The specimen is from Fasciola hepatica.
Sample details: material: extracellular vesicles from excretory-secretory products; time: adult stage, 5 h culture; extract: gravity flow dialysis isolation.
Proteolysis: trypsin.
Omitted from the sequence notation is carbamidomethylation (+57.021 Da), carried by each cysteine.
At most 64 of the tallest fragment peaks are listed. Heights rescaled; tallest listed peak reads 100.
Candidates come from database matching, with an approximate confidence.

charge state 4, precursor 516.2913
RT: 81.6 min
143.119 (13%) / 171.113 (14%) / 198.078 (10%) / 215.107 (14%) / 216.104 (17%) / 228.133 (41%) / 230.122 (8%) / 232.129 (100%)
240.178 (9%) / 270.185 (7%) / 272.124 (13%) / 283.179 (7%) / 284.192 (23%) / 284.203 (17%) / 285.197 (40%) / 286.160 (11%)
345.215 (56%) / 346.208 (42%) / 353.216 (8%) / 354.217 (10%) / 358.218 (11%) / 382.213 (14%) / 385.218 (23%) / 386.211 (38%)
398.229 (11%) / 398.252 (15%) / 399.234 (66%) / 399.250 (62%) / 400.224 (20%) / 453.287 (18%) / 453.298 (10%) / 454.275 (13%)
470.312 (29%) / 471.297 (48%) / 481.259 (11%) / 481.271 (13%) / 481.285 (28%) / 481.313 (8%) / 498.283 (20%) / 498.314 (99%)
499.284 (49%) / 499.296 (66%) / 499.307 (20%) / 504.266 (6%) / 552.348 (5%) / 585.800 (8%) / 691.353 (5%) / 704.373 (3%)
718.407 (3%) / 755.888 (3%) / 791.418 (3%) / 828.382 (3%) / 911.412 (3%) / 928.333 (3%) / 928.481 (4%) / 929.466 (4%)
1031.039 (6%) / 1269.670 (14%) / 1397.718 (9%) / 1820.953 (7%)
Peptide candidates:
1. IKPVNLQVEIHANFPNTK, probability 90%
Modified residues: none; Precursor error: -0.5 ppm; Intensity explained: 5%; Cleavages seen: 7 of 17; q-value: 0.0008; Protein: Aldo-keto reductase (D915_006235, A0A4E0R8Y2); Protein positions: 188-205; Order taken from the database: I1-K2, P3-N5, E9-I10, A12-K18
Peak labels: 504.27 [y13³⁺] | 552.35 [b5] | 585.80 [y10²⁺] | 791.42 [y7] | 928.48 [y8] | 1269.67 [y11] | 1397.72 [y12] | 1820.95 [y16]